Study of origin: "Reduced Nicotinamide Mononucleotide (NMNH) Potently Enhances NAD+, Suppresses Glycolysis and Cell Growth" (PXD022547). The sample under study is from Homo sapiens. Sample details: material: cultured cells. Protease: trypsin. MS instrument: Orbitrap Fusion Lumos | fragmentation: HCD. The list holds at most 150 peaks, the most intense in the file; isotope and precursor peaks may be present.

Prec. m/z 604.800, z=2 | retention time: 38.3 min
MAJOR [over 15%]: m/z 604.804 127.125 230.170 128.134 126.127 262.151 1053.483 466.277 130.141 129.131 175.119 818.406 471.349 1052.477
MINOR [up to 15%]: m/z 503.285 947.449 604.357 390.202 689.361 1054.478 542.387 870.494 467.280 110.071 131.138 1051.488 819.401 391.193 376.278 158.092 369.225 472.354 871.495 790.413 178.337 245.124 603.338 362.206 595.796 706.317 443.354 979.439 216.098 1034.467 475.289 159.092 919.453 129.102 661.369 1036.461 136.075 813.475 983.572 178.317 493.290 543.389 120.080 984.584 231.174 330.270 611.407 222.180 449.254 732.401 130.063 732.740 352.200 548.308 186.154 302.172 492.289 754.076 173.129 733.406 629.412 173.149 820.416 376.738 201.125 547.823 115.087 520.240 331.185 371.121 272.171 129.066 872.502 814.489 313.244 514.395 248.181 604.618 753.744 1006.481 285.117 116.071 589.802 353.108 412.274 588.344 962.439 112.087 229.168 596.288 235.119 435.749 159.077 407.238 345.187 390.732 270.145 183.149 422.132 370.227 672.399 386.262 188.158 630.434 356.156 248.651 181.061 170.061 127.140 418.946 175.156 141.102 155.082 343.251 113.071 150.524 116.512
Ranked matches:
- [+229.1629]-C[+57.0215]LWEESR 0.99
Modifications: a TMT 6/10/11-plex tag on the N-terminus and carbamidomethylation on C1; Chemical formula: C49[13C]4H82N13[15N]O16S; Monoisotopic mass: 1207.5858 Da; Matched intensity: 59%; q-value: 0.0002; Order not fixed by the main ion series: none
Matched peaks: 112.087 [immonium R-NH3], 126.127 [tag reporter], 127.125 [tag reporter], 128.134 [tag reporter], 129.131 [tag reporter], 130.141 [tag reporter], 131.138 [tag reporter], 158.092 [y(1)-NH3+], 159.092 [immonium W], 175.119 [y(1)+], 230.170 [tag ion], 231.174 [tag ion 13C], 245.124 [y(2)-NH3+], 262.151 [y(2)+], 362.206 [a(1)+], 390.202 [b(1)+], 391.193 [y(3)+], 475.289 [a(2)+], 503.285 [b(2)+], 520.240 [y(4)+], 595.796 [parent-H2O++], 596.288 [parent-NH3++], 604.804 [parent++], 661.369 [a(3)+], 689.361 [b(3)+], 706.317 [y(5)+], 790.413 [a(4)+], 818.406 [b(4)+], 919.453 [a(5)+], 947.449 [b(5)+], 1006.481 [a(6)+], 1034.467 [b(6)+]